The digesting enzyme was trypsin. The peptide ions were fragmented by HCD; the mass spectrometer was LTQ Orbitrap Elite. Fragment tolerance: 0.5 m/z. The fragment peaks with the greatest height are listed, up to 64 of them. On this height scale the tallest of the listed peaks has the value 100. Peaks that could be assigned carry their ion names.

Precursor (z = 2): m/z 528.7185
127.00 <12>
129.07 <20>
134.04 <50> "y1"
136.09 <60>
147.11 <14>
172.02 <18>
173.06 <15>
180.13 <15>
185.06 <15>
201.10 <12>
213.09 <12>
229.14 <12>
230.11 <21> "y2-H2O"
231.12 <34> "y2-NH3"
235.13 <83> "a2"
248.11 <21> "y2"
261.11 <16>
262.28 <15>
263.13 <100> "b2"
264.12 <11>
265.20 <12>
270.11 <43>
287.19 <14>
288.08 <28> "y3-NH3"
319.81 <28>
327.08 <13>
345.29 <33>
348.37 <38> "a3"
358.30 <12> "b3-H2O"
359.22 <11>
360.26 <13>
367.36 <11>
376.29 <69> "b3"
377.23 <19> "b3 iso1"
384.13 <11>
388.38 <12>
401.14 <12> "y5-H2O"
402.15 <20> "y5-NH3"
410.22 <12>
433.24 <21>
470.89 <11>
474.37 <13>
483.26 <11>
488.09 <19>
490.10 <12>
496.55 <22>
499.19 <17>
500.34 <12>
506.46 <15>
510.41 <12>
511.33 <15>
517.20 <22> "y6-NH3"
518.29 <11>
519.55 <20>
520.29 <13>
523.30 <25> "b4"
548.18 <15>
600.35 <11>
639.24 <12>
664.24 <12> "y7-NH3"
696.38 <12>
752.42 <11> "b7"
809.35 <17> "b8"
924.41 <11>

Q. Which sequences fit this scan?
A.
* YVIM[Oxidation]DGGGND (0.99)

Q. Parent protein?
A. cellulase (Ccel_2017, B8I3M0, Ruminiclostridium cellulolyticum), residues 99 to 108 (not unique: other genes encoding it, 1).

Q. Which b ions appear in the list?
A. b2, b3, b4, b7 and b8.